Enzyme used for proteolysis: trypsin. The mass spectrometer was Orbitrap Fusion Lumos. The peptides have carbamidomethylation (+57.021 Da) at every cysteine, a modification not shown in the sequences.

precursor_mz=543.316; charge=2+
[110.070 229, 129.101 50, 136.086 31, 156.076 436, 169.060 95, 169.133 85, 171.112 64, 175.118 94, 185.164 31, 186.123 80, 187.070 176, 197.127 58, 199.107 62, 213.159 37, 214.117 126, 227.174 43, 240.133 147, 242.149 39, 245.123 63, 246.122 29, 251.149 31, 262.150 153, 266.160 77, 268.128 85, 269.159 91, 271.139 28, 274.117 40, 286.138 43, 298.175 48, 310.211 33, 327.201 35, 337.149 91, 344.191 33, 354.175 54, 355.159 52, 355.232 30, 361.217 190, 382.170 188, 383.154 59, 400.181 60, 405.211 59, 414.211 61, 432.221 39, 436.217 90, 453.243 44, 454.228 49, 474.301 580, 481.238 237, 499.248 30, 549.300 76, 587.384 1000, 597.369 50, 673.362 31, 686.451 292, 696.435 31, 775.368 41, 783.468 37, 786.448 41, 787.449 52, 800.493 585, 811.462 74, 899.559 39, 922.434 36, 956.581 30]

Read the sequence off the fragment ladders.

The uncharged mass of the precursor at m/z 543.316 (2+) is 1084.617 Da.

Starting from water plus a proton (19.018), the y series reads from the C-terminus:
y1 175.118: +156.100 = R
y2 262.150: +87.032 = S
y3 361.217: +99.067 = V
y4 474.301: +113.084 = L/I
y5 587.384: +113.083 = L/I
y6 686.451: +99.067 = V
y7 800.493: +114.042 = N
y8 899.559: +99.066 = V
y9 956.581: +57.022 = G
Whole peptide (MH+) minus the last y ion: 129.04 = E

b series from the N-terminal end, starting value H+ (1.007):
b? 187.070: +186.063 = a gap that could be W, or A + D, or E + G
b? 286.138: +99.068 = V
b? 400.181: +114.043 = N
b? 499.248: +99.067 = V

Answer: the peptide is EGVNVILVSR, with calculated mass 1084.624 Da. Note that the steps do not separate L from I.

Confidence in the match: 99%
Fragment assignments:
169.06 → b2-H2O
175.12 → y1
185.16 → internal-VI-CO
186.12 → internal-VN-CO
187.07 → b2
213.16 → internal-VI
214.12 → internal-VN
227.17 → internal-IL
245.12 → y2-NH3
262.15 → y2
268.13 → b3-H2O
271.14 → internal-GVN
286.14 → b3
327.20 → internal-NVI
344.19 → y3-NH3
361.22 → y3
382.17 → b4-H2O
383.15 → b4-NH3
400.18 → b4
474.30 → y4
481.24 → b5-H2O
499.25 → b5
587.38 → y5
686.45 → y6
783.47 → y7-NH3
800.49 → y7
899.56 → y8
956.58 → y9